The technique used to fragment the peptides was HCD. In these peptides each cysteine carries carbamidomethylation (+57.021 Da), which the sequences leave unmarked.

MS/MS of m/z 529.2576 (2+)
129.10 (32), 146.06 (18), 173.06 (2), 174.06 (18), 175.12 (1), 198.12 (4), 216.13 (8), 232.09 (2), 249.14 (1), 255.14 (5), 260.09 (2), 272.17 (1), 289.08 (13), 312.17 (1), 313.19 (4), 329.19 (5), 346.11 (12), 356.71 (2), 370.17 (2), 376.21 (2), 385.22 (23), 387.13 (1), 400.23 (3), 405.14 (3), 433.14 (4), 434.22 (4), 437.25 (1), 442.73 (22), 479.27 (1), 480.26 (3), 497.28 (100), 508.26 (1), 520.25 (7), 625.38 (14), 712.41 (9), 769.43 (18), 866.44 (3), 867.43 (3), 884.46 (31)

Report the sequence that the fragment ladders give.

For the precursor at m/z 529.2576 in charge state 2+, the neutral mass is 1056.501 Da.

Reading from the C-terminal end, the y series starts at water plus a proton (19.018):
y1 175.12: +156.10 = R
y2 272.17: +97.05 = P
y3 329.19: +57.02 = G
y4 400.23: +71.04 = A
y5 497.28: +97.05 = P
y6 625.38: +128.10 = K
y7 712.41: +87.03 = S
y8 769.43: +57.02 = G
y9 884.46: +115.03 = D
What is left from the last y ion to MH+: 173.05 = M with the terminal +42.01

b ladder as read from the N-terminus, with a proton (1.007) as the base:
b1 174.06: +173.05 = M with the terminal +42.01
b2 289.08: +115.02 = D
b3 346.11: +57.03 = G
b4 433.14: +87.03 = S

Record: peptide (ac)-MDGSKPAGPR, matched; mass 1056.502 Da, calculated.

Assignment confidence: 99%
Matched peaks: 497.28 [y5] | 884.46 [y9] | 385.22 [y8++] | 442.73 [y9++] | 174.06 [b1] | 146.06 [a1] | 769.43 [y8] | 625.38 [y6] | 289.08 [b2] | 346.11 [b3] | 712.41 [y7] | 216.13 [internal-SK] | 520.25 [prec-H2O++] | 329.19 [y3] | 255.14 [y2-NH3] | 198.12 [internal-SK-H2O] | 433.14 [b4] | 434.22 [y9-NH3++] | 313.19 [y6++] | 480.26 [y5-NH3] | 400.23 [y4] | 867.43 [y9-NH3] | 866.44 [y9-H2O] | 405.14 [a4] | 356.71 [y7++] | 173.06 [internal-DG] | 260.09 [internal-DGS] | 376.21 [y8-H2O++] | 175.12 [y1] | 272.17 [y2] | 312.17 [y3-NH3] | 249.14 [y5++]